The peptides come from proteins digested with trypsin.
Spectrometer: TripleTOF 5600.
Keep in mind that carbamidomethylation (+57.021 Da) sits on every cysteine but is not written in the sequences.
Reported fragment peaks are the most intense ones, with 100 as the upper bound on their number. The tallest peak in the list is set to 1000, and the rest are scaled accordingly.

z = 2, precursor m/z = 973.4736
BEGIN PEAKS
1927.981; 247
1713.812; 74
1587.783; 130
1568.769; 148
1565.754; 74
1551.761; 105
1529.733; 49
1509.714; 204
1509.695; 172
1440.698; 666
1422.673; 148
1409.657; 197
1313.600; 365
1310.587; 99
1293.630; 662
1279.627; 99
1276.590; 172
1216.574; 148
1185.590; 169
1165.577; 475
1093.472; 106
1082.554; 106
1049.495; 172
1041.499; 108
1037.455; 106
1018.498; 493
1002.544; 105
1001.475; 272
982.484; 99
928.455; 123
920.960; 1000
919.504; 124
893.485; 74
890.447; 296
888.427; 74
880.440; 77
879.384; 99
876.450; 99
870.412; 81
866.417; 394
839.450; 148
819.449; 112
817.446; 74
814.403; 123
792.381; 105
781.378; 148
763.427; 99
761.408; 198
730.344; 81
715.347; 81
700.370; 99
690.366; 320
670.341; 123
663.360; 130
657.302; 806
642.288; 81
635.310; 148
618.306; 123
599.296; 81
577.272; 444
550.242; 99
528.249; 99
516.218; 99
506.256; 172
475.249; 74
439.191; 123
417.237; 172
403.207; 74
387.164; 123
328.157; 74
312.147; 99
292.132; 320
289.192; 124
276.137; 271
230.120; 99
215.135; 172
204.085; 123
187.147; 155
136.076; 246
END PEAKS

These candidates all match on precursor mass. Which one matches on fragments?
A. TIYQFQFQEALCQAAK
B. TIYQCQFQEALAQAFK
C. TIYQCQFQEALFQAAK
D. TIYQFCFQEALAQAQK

Option A. How many b and y ions does each candidate match? 16 for A, 5 for B, 7 for C and 6 for D.

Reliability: 99%
Peak annotations: immonium Y = 136.076 | a2 = 187.147 | b2 = 215.135 | QF internal = 276.137 | y3 = 289.192 | YQ internal = 292.132 | b4 = 506.256 | y5 = 577.272 | b5-H2O = 635.310 | y6 = 690.366 | y7 = 761.408 | b6 = 781.378 | y14++ = 866.417 | y8 = 890.447 | b7 = 928.455 | y9-NH3 = 1001.475 | y9 = 1018.498 | y10 = 1165.577 | y11-NH3 = 1276.590 | y11 = 1293.630 | y12-H2O = 1422.673 | y12 = 1440.698 | b12 = 1529.733 | y13 = 1568.769 | y14-H2O = 1713.812